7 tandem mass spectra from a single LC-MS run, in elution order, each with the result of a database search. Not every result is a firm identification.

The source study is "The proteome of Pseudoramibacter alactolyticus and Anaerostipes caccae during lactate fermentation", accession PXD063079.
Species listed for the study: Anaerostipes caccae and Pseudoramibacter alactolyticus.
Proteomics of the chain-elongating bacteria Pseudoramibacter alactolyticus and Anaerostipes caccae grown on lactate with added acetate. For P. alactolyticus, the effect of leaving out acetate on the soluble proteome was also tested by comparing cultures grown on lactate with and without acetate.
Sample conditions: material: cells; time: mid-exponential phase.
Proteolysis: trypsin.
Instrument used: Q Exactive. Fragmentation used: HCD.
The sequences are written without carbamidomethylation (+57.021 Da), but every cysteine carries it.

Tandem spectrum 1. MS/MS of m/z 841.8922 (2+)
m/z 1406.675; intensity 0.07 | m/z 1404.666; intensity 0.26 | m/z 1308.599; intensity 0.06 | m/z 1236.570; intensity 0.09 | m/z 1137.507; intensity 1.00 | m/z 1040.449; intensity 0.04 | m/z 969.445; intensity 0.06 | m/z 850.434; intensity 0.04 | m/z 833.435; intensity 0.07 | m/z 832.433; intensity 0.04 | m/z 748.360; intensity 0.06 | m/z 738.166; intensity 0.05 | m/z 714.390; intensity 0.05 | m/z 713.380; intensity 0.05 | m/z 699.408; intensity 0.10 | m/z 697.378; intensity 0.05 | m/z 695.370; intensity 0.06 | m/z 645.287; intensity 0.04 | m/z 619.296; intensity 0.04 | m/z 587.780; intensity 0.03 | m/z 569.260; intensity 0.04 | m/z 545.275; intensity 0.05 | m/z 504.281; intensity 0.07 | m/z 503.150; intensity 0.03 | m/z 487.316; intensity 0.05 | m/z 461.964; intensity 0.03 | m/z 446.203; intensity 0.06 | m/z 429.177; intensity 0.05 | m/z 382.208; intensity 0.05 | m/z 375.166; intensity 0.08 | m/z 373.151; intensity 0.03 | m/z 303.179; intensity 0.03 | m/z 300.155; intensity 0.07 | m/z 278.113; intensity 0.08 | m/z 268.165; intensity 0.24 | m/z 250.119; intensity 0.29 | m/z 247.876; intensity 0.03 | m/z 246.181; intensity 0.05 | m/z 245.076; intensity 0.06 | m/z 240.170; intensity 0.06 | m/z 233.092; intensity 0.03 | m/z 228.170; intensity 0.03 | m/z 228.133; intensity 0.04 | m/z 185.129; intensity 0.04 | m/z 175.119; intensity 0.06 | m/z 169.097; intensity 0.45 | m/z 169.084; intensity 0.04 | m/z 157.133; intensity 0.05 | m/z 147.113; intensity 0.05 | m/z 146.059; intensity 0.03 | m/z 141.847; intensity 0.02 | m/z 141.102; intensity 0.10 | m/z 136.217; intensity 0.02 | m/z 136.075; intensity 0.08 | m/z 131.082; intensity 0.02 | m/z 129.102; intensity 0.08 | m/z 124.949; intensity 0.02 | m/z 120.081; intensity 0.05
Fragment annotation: 175.119 y1 +R; 504.281 y4 +EVT; 619.296 y5 +D; 748.360 y6 +E; 1040.449 y8 +YE; 1137.507 y9 +P; 569.260 y9²⁺; 1236.570 y10 +V; 1404.666 y12 +PA; 278.113 b2 +NY; 375.166 b3 +P; 446.203 b4 +A; 545.275 b5 +V; 429.177 b4-NH3; 250.119 a2; 141.102 int(PA-CO); 169.097 int(PA); 245.076 int(ED); 268.165 int(PAV); 136.075 Y immonium
Ranked matches:
  NYPAVPYEEDEVTR with an M+1 precursor | 99%

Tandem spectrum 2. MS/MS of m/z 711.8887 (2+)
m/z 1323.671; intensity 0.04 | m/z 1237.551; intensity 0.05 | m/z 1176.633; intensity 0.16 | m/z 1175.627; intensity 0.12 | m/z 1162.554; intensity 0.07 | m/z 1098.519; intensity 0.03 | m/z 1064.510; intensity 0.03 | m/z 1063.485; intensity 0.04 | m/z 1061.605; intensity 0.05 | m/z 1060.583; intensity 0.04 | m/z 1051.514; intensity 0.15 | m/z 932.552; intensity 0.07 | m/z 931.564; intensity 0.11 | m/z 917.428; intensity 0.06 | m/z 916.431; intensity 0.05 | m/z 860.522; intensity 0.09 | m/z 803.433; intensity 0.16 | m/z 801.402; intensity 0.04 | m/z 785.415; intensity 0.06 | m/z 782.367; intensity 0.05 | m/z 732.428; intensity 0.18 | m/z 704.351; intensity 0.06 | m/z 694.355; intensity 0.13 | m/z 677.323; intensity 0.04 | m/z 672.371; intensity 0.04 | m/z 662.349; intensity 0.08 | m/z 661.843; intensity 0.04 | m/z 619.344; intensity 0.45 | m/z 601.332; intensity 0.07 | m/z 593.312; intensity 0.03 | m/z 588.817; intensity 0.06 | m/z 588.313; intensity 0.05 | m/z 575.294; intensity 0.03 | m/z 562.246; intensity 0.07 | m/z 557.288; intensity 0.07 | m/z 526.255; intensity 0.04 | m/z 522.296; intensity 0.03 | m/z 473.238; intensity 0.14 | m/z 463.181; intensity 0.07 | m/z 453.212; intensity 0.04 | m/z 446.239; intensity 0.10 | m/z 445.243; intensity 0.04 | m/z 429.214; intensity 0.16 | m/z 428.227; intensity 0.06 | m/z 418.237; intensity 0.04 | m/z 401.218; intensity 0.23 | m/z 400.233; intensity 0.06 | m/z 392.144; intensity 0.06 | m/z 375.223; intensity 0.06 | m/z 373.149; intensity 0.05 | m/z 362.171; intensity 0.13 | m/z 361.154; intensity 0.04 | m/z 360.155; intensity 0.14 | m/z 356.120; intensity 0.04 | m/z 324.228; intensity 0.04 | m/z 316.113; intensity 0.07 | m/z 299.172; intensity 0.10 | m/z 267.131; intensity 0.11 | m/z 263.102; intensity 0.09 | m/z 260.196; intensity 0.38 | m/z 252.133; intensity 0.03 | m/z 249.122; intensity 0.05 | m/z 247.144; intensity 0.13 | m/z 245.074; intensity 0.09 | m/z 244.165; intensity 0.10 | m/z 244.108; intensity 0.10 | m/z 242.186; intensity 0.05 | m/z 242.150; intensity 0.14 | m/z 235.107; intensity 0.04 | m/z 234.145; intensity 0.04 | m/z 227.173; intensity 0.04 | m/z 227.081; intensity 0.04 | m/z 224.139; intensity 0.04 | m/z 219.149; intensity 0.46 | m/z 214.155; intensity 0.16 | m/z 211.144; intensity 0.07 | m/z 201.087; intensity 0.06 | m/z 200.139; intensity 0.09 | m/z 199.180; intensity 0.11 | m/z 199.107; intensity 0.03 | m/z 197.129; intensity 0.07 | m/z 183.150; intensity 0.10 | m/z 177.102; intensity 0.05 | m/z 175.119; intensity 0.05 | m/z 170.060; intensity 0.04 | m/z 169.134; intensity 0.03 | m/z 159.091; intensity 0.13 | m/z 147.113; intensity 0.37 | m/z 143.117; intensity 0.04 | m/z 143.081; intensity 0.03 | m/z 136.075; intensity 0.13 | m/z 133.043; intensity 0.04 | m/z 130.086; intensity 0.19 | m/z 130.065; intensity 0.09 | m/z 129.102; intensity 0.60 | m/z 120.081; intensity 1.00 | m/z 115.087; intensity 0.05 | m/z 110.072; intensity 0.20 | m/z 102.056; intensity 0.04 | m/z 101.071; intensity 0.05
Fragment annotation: 147.113 y1 +K; 260.196 y2 +L; 375.223 y3 +D; 522.296 y4 +F; 619.344 y5 +P; 732.428 y6 +L; 860.522 y7 +K; 931.564 y8 +A; 1175.627 y10 +DE; 588.313 y10²⁺; 661.843 y11²⁺ +F; 247.144 b2 +VF; 362.171 b3 +D; 562.246 b5 +EA; 803.433 b7 +KL; 129.102 y1-H2O; 130.086 y1-NH3; 242.186 y2-H2O; 601.332 y5-H2O; 785.415 b7-H2O; 219.149 a2; 183.150 int(LP-CO); 200.139 int(AK); 201.087 int(EA); 211.144 int(LP); 235.107 int(FD-CO); 245.074 int(DE); 263.102 int(FD); 316.113 int(DEA); 360.155 int(PFD); 392.144 int(FDE); 463.181 int(FDEA); 473.238 int(LPFD); 102.056 E immonium; 120.081 F immonium; 588.817 y10²⁺+i; 662.349 y11²⁺+i; 1176.633 y10+i
Ranked matches:
  VFDEAKLPFDLK with an M+1 precursor | 99%

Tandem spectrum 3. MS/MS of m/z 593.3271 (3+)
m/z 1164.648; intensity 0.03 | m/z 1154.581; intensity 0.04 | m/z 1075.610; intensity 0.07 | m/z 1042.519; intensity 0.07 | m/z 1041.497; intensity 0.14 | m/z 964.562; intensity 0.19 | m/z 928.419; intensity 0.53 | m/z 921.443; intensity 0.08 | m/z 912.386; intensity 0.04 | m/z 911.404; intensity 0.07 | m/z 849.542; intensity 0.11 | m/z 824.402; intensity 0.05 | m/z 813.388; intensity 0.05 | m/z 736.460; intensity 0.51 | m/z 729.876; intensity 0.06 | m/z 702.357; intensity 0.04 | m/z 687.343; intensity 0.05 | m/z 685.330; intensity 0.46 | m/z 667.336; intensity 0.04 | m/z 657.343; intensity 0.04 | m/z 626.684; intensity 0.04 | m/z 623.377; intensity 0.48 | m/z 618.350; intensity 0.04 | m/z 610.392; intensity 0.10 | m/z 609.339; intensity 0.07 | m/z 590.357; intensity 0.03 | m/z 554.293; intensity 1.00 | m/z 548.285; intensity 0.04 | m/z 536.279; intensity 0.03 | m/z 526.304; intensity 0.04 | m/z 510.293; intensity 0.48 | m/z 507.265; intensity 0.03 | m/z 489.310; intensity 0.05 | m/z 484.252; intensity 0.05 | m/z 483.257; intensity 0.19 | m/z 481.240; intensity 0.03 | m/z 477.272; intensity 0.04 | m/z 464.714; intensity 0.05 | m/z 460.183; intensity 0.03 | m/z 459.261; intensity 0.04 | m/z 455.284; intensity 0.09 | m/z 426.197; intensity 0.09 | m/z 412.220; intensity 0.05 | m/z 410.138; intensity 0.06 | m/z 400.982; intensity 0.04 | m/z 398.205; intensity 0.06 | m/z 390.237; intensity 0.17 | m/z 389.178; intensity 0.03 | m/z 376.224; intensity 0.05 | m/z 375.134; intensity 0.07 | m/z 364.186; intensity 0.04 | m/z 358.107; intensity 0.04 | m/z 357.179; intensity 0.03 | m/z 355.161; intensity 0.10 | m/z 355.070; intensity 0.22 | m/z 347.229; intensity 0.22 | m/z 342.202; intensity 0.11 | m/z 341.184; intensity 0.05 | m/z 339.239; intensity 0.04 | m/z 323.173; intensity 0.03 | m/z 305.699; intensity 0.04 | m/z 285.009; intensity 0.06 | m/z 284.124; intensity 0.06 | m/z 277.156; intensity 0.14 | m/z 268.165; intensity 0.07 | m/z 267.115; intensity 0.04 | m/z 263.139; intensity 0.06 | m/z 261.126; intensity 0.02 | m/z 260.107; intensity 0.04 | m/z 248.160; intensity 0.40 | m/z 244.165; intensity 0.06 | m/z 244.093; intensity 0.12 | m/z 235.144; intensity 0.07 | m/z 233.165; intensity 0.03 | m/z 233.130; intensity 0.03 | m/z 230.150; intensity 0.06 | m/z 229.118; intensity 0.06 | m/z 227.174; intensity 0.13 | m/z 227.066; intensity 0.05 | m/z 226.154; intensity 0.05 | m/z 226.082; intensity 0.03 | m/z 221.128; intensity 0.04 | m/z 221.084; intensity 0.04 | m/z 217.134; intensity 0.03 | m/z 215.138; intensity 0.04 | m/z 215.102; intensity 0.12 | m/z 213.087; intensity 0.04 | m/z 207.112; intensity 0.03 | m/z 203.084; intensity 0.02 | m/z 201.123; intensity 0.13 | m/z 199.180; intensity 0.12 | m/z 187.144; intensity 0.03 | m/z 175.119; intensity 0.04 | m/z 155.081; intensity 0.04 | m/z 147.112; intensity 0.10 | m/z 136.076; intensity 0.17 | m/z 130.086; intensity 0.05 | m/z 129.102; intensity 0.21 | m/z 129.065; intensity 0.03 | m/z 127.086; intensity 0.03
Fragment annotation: 147.112 y1 +K; 248.160 y2 +T; 347.229 y3 +V; 510.293 y4 +Y; 623.377 y5 +I; 736.460 y6 +L; 849.542 y7 +L; 964.562 y8 +D; 226.154 b2 +KP; 341.184 b3 +D; 412.220 b4 +A; 483.257 b5 +A; 554.293 b6 +A; 685.330 b7 +M; 813.388 b8 +Q; 928.419 b9 +D; 464.714 b9²⁺; 1041.497 b10 +L; 1154.581 b11 +L; 129.102 y1-H2O; 130.086 y1-NH3; 230.150 y2-H2O; 1075.610 y9-NH3; 323.173 b3-H2O; 233.130 b5-H2O²⁺; 536.279 b6-H2O; 911.404 b9-NH3; 657.343 a7; 199.180 int(LL-CO); 201.123 int(VT); 203.084 int(AM); 213.087 int(PD); 227.174 int(LL); 229.118 int(DL); 235.144 int(YV-CO); 244.093 int(QD); 260.107 int(MQ); 263.139 int(YV); 277.156 int(IY); 284.124 int(PDA); 342.202 int(DLL); 355.161 int(PDAA); 357.179 int(QDL); 364.186 int(YVT); 375.134 int(MQD); 376.224 int(IYV); 390.237 int(LIY); 426.197 int(PDAAA); 455.284 int(DLLI); 477.272 int(IYVT); 489.310 int(LIYV); 136.076 Y immonium
Ranked matches:
  KPDAAAMQDLLIYVTK with an M+1 precursor | 99%

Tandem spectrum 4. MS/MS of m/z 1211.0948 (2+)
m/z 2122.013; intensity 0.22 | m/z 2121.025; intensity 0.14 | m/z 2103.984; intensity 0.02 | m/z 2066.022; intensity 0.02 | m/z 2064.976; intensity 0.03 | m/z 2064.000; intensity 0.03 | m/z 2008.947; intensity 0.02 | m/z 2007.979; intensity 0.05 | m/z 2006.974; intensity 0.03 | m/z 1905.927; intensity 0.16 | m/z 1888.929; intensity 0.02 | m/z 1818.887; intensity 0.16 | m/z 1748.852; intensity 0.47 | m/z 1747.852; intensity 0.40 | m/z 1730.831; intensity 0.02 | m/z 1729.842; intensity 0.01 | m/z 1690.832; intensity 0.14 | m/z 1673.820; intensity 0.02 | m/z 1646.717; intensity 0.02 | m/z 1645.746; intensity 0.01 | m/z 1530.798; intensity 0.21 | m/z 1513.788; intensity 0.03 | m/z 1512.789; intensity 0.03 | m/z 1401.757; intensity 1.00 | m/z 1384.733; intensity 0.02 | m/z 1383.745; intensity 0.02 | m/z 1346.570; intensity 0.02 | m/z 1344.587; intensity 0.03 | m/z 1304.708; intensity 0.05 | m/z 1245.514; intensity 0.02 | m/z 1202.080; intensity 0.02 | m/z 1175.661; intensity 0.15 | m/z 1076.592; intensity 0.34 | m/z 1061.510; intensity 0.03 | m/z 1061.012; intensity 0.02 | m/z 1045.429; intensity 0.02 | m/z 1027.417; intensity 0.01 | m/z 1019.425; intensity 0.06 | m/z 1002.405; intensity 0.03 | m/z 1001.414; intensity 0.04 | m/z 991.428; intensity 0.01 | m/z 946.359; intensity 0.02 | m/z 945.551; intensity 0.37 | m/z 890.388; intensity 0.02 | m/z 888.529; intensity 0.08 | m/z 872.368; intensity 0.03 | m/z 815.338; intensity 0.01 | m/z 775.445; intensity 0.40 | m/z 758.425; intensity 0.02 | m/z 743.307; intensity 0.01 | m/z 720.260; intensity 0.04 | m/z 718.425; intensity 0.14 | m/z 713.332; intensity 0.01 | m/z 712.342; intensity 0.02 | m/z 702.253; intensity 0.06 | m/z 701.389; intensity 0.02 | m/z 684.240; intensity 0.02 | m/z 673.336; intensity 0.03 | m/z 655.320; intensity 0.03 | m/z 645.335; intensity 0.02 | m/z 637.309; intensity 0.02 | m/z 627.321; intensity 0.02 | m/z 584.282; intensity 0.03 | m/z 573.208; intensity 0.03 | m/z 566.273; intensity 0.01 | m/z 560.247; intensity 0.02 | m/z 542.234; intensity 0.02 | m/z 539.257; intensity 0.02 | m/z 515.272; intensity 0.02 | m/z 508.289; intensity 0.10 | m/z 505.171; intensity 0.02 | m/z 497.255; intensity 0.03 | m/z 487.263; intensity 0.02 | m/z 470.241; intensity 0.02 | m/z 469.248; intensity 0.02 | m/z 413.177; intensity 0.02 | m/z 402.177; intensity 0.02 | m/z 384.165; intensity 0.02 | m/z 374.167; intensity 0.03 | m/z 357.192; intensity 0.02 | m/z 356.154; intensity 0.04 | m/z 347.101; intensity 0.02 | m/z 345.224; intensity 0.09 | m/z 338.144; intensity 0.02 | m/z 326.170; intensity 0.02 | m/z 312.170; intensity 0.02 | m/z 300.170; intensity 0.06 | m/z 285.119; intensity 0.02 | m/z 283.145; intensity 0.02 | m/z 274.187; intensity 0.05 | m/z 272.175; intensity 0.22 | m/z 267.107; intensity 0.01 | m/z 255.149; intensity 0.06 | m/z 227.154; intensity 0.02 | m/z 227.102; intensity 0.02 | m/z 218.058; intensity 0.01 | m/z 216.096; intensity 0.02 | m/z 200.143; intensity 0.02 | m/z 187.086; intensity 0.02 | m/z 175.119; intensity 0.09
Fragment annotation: 175.119 y1 +R; 274.187 y2 +V; 345.224 y3 +A; 508.289 y4 +Y; 718.425 y6 +PI; 775.445 y7 +G; 888.529 y8 +L; 945.551 y9 +G; 1076.592 y10 +M; 1175.661 y11 +V; 1304.708 y12 +E; 1401.757 y13 +P; 701.389 y13²⁺; 1530.798 y14 +E; 1690.832 y15 +C; 1747.852 y16 +G; 1818.887 y17 +A; 1905.927 y18 +S; 2006.974 y19 +T; 2064.000 y20 +G; 2121.025 y21 +G; 1061.012 y21²⁺; 300.170 b2 +WI; 357.192 b3 +G; 673.336 b7; 890.388 b9 +GC; 1019.425 b10 +E; 1245.514 b12 +PE; 1344.587 b13 +V; 1645.746 b16 +MGL; 758.425 y7-NH3; 1383.745 y13-H2O; 1384.733 y13-NH3; 1512.789 y14-H2O; 1513.788 y14-NH3; 1673.820 y15-NH3; 1729.842 y16-H2O; 1730.831 y16-NH3; 2103.984 y21-NH3; 497.255 b5-H2O; 584.282 b6-H2O; 655.320 b7-H2O; 712.342 b8-H2O; 872.368 b9-H2O; 1001.414 b10-H2O; 272.175 a2; 645.335 a7; 991.428 a10; 1202.080 precursor-NH3²⁺; 216.096 int(GGT); 218.058 int(GC); 227.102 int(EP); 326.170 int(PEV); 347.101 int(GCE); 627.321 int(PEVMGL); 1061.510 y21²⁺+i; 1748.852 y16+i; 2007.979 y19+i; 2122.013 y21+i
Ranked matches:
  WIGGTSAGCEPEVMGLGPIYAVR with an M+1 precursor | 99%

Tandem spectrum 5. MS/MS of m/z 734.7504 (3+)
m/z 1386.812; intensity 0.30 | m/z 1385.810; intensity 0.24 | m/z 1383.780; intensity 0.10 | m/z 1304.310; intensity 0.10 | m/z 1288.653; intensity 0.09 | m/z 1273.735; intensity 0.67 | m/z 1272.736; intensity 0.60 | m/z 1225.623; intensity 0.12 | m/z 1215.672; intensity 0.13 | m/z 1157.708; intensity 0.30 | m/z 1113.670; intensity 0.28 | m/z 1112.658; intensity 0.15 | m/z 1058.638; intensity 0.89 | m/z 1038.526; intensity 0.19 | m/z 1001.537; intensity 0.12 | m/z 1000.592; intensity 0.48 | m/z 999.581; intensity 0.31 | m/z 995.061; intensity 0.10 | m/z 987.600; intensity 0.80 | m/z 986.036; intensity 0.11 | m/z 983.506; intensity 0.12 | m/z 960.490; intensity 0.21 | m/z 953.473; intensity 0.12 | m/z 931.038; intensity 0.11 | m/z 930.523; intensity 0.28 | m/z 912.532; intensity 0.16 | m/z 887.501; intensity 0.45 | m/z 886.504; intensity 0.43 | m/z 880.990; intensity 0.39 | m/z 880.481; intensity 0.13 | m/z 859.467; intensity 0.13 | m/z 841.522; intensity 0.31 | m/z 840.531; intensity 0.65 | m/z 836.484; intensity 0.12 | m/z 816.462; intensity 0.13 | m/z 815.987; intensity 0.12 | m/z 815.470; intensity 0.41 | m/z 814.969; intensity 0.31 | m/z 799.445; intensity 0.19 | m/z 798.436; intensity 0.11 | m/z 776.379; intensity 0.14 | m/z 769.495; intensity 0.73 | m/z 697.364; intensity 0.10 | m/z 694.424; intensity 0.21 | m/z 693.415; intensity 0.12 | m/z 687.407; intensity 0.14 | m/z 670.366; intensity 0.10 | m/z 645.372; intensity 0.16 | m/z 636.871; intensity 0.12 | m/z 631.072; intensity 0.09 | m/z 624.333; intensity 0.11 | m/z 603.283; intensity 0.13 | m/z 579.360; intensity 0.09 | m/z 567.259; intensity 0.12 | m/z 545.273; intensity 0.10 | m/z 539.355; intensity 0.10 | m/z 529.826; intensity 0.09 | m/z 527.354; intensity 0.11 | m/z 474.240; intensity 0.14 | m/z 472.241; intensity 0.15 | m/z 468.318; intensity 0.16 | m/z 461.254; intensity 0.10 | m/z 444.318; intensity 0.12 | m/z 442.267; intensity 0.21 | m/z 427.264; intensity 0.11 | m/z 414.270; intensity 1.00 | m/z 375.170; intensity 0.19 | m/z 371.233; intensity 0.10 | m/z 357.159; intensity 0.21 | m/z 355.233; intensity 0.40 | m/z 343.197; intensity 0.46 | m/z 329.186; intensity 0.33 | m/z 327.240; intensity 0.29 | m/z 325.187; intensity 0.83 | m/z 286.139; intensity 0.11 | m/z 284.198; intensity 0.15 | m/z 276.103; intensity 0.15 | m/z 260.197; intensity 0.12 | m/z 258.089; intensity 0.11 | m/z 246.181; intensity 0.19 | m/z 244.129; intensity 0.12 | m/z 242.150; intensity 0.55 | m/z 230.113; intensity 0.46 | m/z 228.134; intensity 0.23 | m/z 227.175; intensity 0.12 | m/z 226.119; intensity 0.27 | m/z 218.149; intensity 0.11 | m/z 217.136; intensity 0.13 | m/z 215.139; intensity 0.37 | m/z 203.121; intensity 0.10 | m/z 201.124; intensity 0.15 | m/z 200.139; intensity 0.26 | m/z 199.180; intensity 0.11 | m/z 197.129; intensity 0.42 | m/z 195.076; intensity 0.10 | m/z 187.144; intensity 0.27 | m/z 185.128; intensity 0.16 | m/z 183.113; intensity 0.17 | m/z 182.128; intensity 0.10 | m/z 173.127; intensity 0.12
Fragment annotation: 246.181 y2 +VK; 414.270 y4 +PA; 527.354 y5 +L; 769.495 y8 +GGK; 840.531 y9 +A; 987.600 y10 +F; 1058.638 y11 +A; 529.826 y11²⁺; 1157.708 y12 +V; 579.360 y12²⁺; 1272.736 y13 +D; 636.871 y13²⁺; 1385.810 y14 +I; 693.415 y14²⁺; 814.969 y17²⁺ +GSV; 880.481 y18²⁺ +M; 215.139 b2 +IT; 343.197 b3 +Q; 442.267 b4 +V; 197.129 b2-H2O; 325.187 b3-H2O; 187.144 a2; 226.119 int(GSV-H2O); 244.129 int(GSV); 258.089 int(MGS-H2O); 276.103 int(MGS); 286.139 int(DVA); 375.170 int(VMGS); 815.470 y17²⁺+i; 880.990 y18²⁺+i; 1273.735 y13+i; 1386.812 y14+i
Ranked matches:
  ITQVMGSVIDVAFAGGKLPAVK with an M+1 precursor | 99%

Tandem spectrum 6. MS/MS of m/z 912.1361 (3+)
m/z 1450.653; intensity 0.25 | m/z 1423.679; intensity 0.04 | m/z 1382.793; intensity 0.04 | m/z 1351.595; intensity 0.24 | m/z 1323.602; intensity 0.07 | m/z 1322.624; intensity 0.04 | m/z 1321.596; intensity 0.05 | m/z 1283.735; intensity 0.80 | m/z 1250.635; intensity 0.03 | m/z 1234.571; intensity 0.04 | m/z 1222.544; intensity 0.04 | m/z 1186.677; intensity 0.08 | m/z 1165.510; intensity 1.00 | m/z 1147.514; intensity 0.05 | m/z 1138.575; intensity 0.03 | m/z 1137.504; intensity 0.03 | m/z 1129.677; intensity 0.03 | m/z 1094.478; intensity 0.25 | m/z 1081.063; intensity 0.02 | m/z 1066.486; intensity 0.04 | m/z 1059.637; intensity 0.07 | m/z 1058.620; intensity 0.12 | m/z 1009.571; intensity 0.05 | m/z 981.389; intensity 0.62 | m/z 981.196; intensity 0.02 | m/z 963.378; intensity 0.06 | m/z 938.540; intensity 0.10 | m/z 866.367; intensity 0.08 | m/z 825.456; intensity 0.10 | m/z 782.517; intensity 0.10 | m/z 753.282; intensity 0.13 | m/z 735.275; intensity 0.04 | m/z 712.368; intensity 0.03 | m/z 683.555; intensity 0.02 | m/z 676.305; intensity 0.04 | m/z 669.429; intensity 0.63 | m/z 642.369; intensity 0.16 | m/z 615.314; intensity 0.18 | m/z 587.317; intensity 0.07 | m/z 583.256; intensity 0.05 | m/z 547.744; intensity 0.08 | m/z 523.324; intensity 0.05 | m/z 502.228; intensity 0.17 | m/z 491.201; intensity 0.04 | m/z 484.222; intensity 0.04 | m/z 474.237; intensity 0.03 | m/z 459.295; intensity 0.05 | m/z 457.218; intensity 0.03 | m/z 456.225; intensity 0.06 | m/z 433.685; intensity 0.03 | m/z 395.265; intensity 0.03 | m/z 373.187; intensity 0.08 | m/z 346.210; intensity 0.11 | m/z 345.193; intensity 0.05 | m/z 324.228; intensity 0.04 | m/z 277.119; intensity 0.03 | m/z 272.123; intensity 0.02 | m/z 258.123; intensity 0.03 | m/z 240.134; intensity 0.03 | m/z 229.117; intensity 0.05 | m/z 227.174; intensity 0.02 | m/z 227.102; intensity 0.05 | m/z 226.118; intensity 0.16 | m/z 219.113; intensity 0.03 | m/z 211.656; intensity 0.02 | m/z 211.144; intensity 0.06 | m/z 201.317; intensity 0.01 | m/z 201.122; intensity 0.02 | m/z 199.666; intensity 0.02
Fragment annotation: 346.210 y3 +AQK; 459.295 y4 +I; 669.429 y6 +PL; 782.517 y7 +I; 1058.620 y9 +FE; 1129.677 y10 +A; 1186.677 y11 +G; 1283.735 y12 +P; 642.369 y12²⁺; 1382.793 y13 +V; 753.282 b7; 866.367 b8 +I; 433.685 b8²⁺; 981.389 b9 +D; 491.201 b9²⁺; 1094.478 b10 +I; 547.744 b10²⁺; 1165.510 b11 +A; 583.256 b11²⁺; 1351.595 b12 +W; 676.305 b12²⁺; 1450.653 b13 +V; 735.275 b7-H2O; 963.378 b9-H2O; 1147.514 b11-H2O; 1066.486 a10; 1323.602 a12; 201.122 int(DI-CO); 211.144 int(IP); 219.113 int(AF); 226.118 int(PGA); 227.174 int(LI); 229.117 int(DI); 258.123 int(AW); 277.119 int(FE); 324.228 int(IPL); 373.187 int(PGAF); 395.265 int(PLIA); 502.228 int(PGAFE); 523.324 int(PLIAQ); 615.314 int(PGAFEI)
Ranked matches:
  HGVNDDDIDIAWVPGAFEIPLIAQK with an M+1 precursor | 99%

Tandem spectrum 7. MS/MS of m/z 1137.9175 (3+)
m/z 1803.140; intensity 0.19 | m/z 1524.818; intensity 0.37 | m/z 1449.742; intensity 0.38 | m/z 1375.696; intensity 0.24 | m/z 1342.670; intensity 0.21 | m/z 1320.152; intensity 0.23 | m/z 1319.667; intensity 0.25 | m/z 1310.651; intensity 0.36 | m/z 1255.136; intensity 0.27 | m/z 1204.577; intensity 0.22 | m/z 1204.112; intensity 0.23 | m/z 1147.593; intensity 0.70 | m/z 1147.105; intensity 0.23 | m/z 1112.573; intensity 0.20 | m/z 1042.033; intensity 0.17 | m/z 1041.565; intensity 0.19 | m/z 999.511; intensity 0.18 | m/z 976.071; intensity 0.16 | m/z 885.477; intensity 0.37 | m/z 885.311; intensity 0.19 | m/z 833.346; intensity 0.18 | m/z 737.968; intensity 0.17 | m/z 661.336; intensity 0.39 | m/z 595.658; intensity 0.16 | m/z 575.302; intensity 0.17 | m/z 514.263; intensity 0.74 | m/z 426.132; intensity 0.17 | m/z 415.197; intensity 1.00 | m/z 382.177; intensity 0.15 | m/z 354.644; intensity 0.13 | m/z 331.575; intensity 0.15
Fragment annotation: 575.302 y5; 885.477 y8 +PGR; 999.511 y9 +N; 1524.818 y14; 1147.105 y22²⁺; 1204.112 y23²⁺ +N; 1375.696 y26²⁺ +IET; 415.197 b3 +DLW; 514.263 b4 +V; 661.336 b5 +F; 1310.651 y25-NH3²⁺
Ranked matches:
  DLWVFIETNPDGSAQNVGLELLNPGRELADK with an M+1 precursor | 80%
  DLWVFIETNPDGSAQN[+0.9840]VGLELLNPGRELADK | 5%
  other | 15%
The 1 Da shift has two readings: isotope or deamidation.